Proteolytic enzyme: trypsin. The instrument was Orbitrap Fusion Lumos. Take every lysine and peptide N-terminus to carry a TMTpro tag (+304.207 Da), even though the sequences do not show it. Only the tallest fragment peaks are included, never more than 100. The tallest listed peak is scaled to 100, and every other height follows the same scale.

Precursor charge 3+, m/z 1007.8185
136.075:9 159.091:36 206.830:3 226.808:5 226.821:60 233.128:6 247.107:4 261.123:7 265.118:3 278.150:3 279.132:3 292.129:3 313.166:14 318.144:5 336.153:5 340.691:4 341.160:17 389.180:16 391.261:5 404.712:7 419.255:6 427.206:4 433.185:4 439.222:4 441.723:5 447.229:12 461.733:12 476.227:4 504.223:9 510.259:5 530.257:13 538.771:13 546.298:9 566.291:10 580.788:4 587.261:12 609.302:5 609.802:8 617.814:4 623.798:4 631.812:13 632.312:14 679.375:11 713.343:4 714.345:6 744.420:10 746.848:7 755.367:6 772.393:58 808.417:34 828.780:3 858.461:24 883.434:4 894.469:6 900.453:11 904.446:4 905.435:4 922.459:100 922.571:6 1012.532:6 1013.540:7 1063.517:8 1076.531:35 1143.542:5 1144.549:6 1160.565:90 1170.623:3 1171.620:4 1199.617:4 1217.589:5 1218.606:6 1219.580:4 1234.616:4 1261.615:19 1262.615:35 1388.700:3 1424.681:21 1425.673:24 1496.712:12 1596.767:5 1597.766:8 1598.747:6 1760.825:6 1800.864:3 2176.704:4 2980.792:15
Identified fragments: 136.075 immonium Y; 159.091 immonium W; 233.128 PY-CO internal; 247.107 YT-H2O internal; 261.123 PY internal; 265.118 YT internal; 292.129 YQ internal; 318.144 YTA-H2O internal; 336.153 YTA internal; 341.160 PGW internal; 389.180 PYQ internal; 391.261 a1; 419.255 b1; 441.723 y8-H2O 2+; 447.229 y4; 504.223 PGWY internal; 546.298 y5; 566.291 b2; 580.788 y10 2+; 679.375 b3; 714.345 PYQPEV internal; 744.420 b4-CH4SO; 755.367 y7-NH3; 772.393 y7; 808.417 b4; 858.461 b5-CH4SO; 883.434 y8-NH3; 894.469 a5; 900.453 y8; 904.446 b5-H2O; 905.435 b5-NH3; 922.459 b5; 1012.532 b7-CH4SO; 1013.540 b7-CH4SO iso1; 1063.517 y9; 1076.531 b7; 1143.542 y10-NH3; 1144.549 y10-NH3 iso1; 1160.565 y10; 1219.580 y21-H2O 2+; 1234.616 a8; 1261.615 y11; 1262.615 b8; 1424.681 y12; 1425.673 b9; 1596.767 y14; 1597.766 b11; 1760.825 b12
Likeliest peptide: NM(+15.99)LENPGWYTAYTPYQPEVSQGR
Confidence in the match: 0.98
Error: +1.2 ppm
Share of listed intensity explained: 71%
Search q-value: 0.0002
Precursor neutral mass: 3020.434 Da
Order not fixed by the main ion series: P6-G7, T10-A11, P17-E18, S20-R23